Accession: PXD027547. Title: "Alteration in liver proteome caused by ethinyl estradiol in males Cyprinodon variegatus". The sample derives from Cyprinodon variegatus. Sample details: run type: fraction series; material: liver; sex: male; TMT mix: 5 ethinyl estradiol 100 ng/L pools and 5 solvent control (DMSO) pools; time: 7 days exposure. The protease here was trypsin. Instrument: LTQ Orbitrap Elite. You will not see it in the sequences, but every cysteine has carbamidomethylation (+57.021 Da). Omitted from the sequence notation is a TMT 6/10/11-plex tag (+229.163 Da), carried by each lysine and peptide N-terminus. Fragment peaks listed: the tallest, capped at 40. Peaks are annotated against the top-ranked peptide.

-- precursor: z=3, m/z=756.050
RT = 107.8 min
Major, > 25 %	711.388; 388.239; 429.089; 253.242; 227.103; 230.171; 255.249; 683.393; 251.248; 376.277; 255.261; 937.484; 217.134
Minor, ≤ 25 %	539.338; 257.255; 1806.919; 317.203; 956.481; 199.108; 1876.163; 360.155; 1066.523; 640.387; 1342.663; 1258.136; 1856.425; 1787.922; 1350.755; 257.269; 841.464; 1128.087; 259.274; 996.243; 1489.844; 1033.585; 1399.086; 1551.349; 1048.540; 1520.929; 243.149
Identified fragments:
376.277: y1 +K
539.338: y2 +Y
640.387: y3 +T
841.464: y5 +NS
956.481: y6 +D
317.203: b1 +S
388.239: b2 +A
711.388: b5 +PPE
937.484: b7 +PE
1066.523: b8 +E
683.393: a5
360.155: int PFD
230.171: whole tag
Shortlist:
1. SAPPEPEEPFDNSTYK (confidence 99%)
Formula: C96[13C]8H154N20[15N]2O34; Calculated monoisotopic mass: 2265.1207 Da; Backbone bonds with an ion: 10 of 15; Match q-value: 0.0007; Residues the ladder does not order: P3-E5, P6-E7, P9-F10, N12-S13